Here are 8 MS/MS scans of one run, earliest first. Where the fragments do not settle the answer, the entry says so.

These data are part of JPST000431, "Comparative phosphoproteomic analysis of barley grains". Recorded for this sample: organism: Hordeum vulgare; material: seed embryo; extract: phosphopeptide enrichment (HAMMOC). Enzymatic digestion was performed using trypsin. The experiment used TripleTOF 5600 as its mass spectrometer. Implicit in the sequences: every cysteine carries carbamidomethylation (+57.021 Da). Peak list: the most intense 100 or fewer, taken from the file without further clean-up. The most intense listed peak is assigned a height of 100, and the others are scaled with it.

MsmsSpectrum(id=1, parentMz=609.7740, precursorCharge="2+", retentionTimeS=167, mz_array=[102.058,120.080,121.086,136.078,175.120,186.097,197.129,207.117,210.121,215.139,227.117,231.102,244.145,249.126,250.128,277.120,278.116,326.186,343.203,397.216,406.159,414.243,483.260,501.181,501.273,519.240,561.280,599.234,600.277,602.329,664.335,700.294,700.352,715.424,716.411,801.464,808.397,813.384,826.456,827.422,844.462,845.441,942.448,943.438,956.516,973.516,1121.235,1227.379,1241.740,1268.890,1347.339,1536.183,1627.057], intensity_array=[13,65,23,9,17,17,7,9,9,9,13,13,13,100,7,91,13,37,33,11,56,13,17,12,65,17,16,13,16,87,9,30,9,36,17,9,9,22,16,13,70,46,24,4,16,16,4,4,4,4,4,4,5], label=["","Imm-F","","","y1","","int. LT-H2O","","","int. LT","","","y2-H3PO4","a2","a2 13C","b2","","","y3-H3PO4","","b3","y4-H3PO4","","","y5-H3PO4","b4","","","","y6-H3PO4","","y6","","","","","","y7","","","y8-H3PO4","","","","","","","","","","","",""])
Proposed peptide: FEELTSAVS(+79.97)R [strong, 95%]
Formula: C49H80N13O21P | Calculated monoisotopic mass: 1217.5329 Da | Share of listed intensity explained: 59% | Bonds covered: 4 of 9 | Measured neutral mass: 1217.533 Da | Order not shown by the fragments: F1-E2, T5-S9

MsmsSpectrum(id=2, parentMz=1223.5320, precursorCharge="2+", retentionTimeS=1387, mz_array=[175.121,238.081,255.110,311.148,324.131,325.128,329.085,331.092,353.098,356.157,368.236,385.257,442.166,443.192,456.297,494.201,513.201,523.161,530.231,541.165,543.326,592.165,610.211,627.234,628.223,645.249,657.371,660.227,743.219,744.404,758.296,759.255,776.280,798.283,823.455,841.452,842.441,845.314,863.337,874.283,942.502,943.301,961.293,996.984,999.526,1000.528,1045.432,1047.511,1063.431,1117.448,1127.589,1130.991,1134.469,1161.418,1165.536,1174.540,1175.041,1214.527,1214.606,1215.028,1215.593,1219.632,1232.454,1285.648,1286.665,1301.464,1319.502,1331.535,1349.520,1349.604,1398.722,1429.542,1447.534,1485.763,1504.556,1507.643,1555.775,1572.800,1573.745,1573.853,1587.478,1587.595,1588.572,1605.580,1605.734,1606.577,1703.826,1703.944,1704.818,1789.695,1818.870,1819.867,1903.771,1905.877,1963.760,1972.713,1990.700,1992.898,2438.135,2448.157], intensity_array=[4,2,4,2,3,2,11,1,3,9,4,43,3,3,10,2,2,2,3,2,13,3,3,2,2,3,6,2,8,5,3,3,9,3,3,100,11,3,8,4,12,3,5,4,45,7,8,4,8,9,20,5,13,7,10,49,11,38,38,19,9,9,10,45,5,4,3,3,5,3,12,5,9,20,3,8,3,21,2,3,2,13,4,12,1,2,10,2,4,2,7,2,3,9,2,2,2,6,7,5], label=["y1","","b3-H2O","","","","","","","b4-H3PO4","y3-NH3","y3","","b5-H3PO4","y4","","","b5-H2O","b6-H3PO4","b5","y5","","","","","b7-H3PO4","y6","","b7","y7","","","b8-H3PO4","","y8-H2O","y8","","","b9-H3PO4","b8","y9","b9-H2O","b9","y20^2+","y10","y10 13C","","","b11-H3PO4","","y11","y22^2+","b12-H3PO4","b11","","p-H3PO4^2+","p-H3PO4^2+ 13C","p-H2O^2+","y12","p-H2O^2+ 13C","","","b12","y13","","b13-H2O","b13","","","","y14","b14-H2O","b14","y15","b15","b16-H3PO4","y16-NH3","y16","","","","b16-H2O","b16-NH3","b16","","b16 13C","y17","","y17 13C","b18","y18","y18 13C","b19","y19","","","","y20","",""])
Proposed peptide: NAST(+79.97)SSDMSSLASQGTPSNSAPLR [weak, 60%] / NASTS(+79.97)SDMSSLASQGTPSNSAPLR [very weak, 30%] / NAS(+79.97)TSSDMSSLASQGTPSNSAPLR [very weak, 5%]
The peaks do not settle the modification site.
Measured neutral mass: 2445.049 Da

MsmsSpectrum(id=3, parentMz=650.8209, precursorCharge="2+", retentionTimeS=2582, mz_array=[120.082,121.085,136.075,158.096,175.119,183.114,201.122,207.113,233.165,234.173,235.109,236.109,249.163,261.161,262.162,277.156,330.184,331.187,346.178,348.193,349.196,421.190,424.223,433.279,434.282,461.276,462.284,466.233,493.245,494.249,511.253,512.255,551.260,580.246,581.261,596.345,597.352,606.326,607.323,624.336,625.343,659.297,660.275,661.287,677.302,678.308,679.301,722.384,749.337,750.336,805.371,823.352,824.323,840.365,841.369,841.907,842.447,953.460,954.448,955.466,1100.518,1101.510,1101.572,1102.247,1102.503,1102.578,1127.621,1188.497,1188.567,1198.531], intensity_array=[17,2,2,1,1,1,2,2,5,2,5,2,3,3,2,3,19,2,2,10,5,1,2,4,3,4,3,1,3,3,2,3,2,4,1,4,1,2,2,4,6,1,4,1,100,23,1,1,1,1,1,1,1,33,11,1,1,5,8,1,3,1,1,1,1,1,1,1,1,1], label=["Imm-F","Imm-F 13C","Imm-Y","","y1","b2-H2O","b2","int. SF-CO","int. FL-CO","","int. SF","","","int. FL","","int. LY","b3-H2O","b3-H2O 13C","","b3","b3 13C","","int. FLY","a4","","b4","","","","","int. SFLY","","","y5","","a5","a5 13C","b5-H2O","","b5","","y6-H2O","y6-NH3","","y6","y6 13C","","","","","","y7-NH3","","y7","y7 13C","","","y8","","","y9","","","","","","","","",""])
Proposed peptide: LSFLYPSCTGR [very strong, 99%]
Formula: C58H89N15O17S | Calculated monoisotopic mass: 1299.6282 Da | Share of listed intensity explained: 84% | Bonds covered: 6 of 10 | Measured neutral mass: 1299.627 Da | Order not shown by the fragments: L1-S2, S7-G10

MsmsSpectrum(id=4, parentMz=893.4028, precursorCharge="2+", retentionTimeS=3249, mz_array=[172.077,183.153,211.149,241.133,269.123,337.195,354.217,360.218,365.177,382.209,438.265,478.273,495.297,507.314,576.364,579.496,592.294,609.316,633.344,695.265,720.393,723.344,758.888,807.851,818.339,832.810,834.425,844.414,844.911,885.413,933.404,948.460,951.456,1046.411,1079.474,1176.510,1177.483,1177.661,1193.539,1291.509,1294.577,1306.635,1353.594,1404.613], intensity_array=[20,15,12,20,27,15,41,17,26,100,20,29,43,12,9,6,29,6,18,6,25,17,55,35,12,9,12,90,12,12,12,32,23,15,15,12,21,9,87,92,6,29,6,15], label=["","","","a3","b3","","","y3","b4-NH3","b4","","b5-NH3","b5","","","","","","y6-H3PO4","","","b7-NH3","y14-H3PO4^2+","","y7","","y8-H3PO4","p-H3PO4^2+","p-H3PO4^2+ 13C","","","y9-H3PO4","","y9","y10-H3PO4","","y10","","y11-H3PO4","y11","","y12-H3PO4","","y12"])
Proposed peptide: GNPLINMNNSGS(+79.97)FNVK [moderate, 75%] / GNPLINMNNS(+79.97)GSFNVK [very weak, 20%]
The peaks do not settle the modification site.
Measured neutral mass: 1784.791 Da

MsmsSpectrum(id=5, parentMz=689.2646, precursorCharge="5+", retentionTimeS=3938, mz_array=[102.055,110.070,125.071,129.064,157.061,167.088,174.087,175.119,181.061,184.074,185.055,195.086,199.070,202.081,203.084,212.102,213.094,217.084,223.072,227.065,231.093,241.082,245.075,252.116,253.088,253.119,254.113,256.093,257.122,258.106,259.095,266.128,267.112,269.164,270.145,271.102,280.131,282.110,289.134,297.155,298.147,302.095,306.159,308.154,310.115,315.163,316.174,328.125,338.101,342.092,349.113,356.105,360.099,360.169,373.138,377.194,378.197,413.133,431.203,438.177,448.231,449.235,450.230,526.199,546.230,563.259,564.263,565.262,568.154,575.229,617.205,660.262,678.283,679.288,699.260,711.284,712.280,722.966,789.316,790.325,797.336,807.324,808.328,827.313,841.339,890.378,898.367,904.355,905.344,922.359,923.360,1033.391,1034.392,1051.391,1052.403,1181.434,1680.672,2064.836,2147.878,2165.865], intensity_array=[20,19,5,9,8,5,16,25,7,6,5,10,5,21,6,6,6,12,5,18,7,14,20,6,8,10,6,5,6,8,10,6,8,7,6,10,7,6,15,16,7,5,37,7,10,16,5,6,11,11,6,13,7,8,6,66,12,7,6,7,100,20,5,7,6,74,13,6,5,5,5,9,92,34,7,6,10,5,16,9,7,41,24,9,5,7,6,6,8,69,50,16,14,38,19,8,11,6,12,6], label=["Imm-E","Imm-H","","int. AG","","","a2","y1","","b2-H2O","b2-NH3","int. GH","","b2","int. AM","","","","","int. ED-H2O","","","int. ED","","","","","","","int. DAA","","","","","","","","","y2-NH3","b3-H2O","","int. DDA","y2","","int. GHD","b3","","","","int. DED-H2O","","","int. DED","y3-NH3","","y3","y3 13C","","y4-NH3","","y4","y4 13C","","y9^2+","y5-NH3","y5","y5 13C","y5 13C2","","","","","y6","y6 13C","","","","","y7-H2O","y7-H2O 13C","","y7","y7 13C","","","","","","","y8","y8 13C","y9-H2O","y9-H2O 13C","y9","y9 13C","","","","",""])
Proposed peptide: NSIAGHGHDHDHGQDTGGSNS(+79.97)TEEDEDDAAMR [very weak, 30%] / NSIAGHGHDHDHGQDTGGS(+79.97)NSTEEDEDDAAMR [very weak, 30%] / NSIAGHGHDHDHGQDT(+79.97)GGSNSTEEDEDDAAMR [very weak, 15%] / NSIAGHGHDHDHGQDTGGSNST(+79.97)EEDEDDAAMR [very weak, 10%]
The peaks do not settle the modification site.
Measured neutral mass: 3441.287 Da

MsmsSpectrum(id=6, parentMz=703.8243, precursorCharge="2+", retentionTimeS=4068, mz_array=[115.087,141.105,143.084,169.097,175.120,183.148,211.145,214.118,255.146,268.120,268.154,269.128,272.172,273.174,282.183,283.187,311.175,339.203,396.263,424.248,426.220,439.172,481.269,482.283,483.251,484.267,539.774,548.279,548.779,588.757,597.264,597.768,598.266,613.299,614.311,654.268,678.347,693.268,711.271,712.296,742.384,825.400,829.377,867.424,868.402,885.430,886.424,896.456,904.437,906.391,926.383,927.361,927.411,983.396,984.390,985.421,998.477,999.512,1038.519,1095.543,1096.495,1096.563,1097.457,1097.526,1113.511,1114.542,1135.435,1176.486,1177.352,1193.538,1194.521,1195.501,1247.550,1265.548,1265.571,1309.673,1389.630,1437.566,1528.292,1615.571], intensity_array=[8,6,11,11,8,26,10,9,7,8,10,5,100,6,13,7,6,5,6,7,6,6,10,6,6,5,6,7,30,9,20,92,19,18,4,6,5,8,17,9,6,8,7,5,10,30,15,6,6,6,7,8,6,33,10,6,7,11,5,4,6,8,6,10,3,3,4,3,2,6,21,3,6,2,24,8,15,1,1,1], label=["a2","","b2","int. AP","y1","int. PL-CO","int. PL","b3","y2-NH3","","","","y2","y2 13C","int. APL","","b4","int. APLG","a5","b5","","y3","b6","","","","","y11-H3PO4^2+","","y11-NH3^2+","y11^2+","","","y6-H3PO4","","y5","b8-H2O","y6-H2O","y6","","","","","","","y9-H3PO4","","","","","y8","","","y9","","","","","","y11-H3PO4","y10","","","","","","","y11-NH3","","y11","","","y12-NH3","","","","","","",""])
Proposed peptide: AAAPLGSQGTNS(+79.97)PR [very strong, 99%]
Formula: C54H92N19O23P | Calculated monoisotopic mass: 1405.6351 Da | Share of listed intensity explained: 49% | Bonds covered: 10 of 13 | Measured neutral mass: 1405.634 Da | Order not shown by the fragments: S7-Q8, T10-N11

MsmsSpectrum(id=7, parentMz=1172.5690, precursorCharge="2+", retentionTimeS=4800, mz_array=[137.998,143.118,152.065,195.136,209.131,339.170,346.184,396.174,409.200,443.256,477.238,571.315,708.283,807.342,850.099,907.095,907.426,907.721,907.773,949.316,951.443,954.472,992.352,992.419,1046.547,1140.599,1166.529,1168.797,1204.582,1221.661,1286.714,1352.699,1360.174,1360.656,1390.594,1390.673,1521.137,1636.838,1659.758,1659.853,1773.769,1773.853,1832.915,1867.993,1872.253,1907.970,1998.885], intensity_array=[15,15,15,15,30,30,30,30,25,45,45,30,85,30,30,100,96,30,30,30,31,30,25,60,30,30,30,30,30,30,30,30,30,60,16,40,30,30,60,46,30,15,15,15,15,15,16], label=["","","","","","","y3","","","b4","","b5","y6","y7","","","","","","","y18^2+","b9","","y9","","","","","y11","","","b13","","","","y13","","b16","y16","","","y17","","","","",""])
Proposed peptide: TIEVQNPATGEVLANVACMGNR [strong, 90%]
Formula: C96H162N30O34S2 | Calculated monoisotopic mass: 2343.1311 Da | Share of listed intensity explained: 35% | Bonds covered: 9 of 21 | Measured neutral mass: 2343.123 Da | Order not shown by the fragments: T1-V4, P7-T9, G10-E11, V12-L13, A14-N15, A17-M19, G20-R22

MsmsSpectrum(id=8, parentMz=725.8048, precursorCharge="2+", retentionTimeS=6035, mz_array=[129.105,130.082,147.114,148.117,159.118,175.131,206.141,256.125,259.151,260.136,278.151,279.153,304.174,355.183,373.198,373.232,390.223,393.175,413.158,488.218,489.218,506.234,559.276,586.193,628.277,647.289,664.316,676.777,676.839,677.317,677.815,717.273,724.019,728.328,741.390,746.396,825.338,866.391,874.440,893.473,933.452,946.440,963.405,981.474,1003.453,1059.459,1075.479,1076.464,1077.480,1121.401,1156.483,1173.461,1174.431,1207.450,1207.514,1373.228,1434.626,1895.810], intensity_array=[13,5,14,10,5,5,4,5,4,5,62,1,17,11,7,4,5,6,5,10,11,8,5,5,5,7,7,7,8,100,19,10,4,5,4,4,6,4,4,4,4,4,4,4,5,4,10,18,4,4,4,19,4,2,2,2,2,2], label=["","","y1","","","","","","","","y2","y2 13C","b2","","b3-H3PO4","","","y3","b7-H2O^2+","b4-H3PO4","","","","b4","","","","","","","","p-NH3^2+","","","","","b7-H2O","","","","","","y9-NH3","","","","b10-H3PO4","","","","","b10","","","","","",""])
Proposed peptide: RFS(+79.97)DASVQSDMK [weak, 45%] / RFSDAS(+79.97)VQSDMK [very weak, 35%] / RFSDASVQS(+79.97)DMK [very weak, 15%]
The peaks do not settle the modification site.
Measured neutral mass: 1449.595 Da